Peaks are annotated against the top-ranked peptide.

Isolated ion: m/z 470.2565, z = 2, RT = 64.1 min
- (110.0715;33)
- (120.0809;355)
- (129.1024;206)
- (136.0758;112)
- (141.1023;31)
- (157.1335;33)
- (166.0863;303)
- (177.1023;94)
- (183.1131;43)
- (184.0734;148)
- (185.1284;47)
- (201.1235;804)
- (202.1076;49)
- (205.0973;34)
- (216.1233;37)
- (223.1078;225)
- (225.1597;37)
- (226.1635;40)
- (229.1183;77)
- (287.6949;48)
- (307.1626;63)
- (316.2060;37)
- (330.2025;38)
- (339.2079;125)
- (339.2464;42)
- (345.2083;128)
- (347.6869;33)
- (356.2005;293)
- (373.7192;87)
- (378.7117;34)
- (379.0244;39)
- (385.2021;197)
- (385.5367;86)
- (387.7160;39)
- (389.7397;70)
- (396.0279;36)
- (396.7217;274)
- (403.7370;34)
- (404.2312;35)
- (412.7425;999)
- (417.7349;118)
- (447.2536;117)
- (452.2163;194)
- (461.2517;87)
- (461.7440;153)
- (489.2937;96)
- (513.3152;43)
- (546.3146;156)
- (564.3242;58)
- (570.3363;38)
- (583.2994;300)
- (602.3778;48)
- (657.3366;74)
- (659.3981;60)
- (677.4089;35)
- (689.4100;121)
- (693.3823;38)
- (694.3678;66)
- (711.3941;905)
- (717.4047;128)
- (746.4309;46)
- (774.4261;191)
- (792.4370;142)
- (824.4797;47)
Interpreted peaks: y_1 = 166.0863 | y_2 = 223.1078 | y_5 = 583.2994 | y_6 = 711.3941 | y_6(2+) = 356.2005 | y_7 = 824.4797 | y_7(2+) = 412.7425 | b_2 = 229.1183 | b_4 = 513.3152 | b_5 = 570.3363 | b_6 = 717.4047 | b_7 = 774.4261 | b_7(2+) = 387.7160 | y_2-H2O = 205.0973 | y_6-NH3 = 694.3678 | y_6-NH3(2+) = 347.6869 | y_7-NH3(2+) = 404.2312 | b_7-H2O(2+) = 378.7117 | a_2 = 201.1235 | a_6 = 689.4100 | a_7 = 746.4309 | prec-H2O(2+) = 461.2517 | prec-NH3(2+) = 461.7440 | internal-KRGF = 489.2937 | imm. F = 120.0809
Possible peptides:
#1 DLKRGFGF: 99%
Mods: none | Formula: C44H66N12O11 | Theoretical neutral mass: 938.4974 Da | Intensity explained: 63% | Bond coverage: 7 of 7 | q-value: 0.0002 | Taxon: Homo sapiens | Order taken from the database: none

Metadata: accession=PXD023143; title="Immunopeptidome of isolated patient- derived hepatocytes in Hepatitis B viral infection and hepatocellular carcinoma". This sample is of Homo sapiens origin. Experimental condition: extract: HLA-I bound peptides (immunoprecipitation). Measurement was carried out with no protease digestion. The instrument was Orbitrap Fusion Lumos, and the fragmentation method was HCD.